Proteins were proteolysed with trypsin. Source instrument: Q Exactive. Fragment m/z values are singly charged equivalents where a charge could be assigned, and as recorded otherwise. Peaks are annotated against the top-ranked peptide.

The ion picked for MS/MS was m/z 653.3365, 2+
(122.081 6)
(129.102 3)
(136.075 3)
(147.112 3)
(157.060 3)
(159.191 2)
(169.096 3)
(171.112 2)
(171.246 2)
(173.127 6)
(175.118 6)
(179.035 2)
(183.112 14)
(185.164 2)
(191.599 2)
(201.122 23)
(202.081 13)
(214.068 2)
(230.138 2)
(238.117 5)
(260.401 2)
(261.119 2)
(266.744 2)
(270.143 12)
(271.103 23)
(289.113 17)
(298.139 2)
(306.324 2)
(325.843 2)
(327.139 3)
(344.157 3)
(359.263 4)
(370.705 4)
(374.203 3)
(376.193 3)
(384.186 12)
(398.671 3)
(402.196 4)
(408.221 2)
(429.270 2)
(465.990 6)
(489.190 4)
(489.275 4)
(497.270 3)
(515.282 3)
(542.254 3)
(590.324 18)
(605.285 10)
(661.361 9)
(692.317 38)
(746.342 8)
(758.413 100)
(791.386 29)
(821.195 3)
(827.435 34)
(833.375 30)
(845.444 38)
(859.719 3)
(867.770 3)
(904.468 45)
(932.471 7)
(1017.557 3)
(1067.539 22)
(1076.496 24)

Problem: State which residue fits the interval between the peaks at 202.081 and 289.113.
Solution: The two peaks differ by 87.032; this matches serine (S), residue mass 87.032.

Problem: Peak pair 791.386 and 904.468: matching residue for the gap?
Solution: The gap comes to 113.082. The residue that fits is leucine or isoleucine (L/I), residue mass 113.084.

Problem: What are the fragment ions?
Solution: y(1) +K at 147.112; y(7) at 605.285; y(8) +S at 692.317; y(9) +V at 791.386; y(10) +L at 904.468; y(11) +I at 1017.557; b(2) +SN at 202.081; b(3) +S at 289.113; b(4) +I at 402.196; b(5) +L at 515.282; y(1)-H2O at 129.102; b(3)-H2O at 271.103; b(4)-H2O at 384.186; b(5)-H2O at 497.270; a(3) at 261.119; a(4) at 374.203; int SI-CO at 173.127; int SI-H2O at 183.112; int SI at 201.122

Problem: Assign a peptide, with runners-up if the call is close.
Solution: SNSILVSGESGAGK
P(correct): 99%

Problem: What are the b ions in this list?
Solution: b2, b3, b4 and b5.